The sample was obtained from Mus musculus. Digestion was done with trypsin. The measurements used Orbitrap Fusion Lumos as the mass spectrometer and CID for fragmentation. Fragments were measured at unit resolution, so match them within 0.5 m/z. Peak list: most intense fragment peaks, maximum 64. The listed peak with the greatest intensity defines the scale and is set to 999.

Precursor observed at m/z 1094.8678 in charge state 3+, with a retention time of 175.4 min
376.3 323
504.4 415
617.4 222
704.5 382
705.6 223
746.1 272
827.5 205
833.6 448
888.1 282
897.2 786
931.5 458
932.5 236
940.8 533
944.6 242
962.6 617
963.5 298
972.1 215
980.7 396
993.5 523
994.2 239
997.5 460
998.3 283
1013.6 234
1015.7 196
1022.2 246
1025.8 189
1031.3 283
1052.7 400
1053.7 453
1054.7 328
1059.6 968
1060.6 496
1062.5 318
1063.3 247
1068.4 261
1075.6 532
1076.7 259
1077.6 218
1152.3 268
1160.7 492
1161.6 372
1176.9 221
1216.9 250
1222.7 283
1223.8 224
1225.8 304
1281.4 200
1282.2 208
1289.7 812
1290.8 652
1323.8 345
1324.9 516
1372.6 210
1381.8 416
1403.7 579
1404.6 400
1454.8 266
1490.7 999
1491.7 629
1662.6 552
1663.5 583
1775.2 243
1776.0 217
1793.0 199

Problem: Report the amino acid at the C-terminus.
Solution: It is lysine (K).

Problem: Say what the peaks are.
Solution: 376.3 = y1; 504.4 = y2; 617.4 = y3; 704.5 = y4; 833.6 = y5; 962.6 = y6; 1075.6 = y7; 1222.7 = y8; 1323.8 = y9; 1793.0 = y13; 897.2 = y13++; 940.8 = y14++; 997.5 = y15++; 1176.9 = y18++; 931.5 = b7; 1059.6 = b8; 1160.7 = b9; 1289.7 = b10; 1403.7 = b11; 1490.7 = b12; 746.1 = b12++; 980.7 = b16++; 1031.3 = b17++; 1225.8 = b20++; 944.6 = y6-H2O; 888.1 = y13-H2O++; 1022.2 = b17-H2O++; 1152.3 = b19-H2O++; 1216.9 = b20-H2O++; 1324.9 = b22-H2O++; 705.6 = y4 M+1; 932.5 = b7 M+1; 963.5 = y6 M+1; 1060.6 = b8 M+1; 1076.7 = y7 M+1; 1161.6 = b9 M+1; 1223.8 = y8 M+1; 1404.6 = b11 M+1

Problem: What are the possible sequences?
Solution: (+229.16)-ATGDEDLQTENSPDQETFLEESLQK(+229.16)
Conf.: 0.99
Next best: none in contention

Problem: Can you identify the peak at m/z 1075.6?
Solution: m/z 1075.6 is assigned as y7, that is, the last 7 residues (LEESLQK), charge 1+.

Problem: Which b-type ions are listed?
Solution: b7, b8, b9, b10, b11, b12, b16, b17 and b20.

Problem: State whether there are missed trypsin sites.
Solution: The peptide contains none.

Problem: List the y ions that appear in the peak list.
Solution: y1, y2, y3, y4, y5, y6, y7, y8, y9, y13, y14, y15 and y18.